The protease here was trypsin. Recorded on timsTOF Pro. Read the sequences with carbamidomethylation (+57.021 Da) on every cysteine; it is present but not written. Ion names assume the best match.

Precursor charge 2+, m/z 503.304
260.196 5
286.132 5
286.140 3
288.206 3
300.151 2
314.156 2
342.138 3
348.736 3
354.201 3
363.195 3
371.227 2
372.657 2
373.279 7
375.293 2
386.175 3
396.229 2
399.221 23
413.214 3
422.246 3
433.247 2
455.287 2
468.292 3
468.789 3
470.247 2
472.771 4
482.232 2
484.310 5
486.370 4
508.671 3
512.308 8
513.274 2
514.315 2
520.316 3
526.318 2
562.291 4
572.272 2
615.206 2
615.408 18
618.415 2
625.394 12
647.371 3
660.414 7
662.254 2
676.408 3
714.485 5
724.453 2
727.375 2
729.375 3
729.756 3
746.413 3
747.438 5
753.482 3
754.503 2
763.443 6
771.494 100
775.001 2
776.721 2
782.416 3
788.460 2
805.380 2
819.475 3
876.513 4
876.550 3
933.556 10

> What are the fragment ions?
y7 = 771.494 | internal-GVEL = 399.221 | y5 = 615.408 | y3 = 373.279 | y6 = 714.485 | y2 = 260.196 | y4 = 486.370 | internal-GVE = 286.140 | y6-H2O 2+ = 348.736 | y7-H2O = 753.482 | b7 = 746.413 | internal-VELL = 455.287

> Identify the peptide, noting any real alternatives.
1. AYGVELLLK, probability 0.99

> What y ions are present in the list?
y2, y3, y4, y5, y6 and y7.

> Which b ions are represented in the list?
b7.

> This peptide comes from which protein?
TonB-dependent Receptor Plug Domain (SAMN05444388_101504, A0A1M5GPF1), residues 750 to 758 (not unique: other genes encoding it, 1).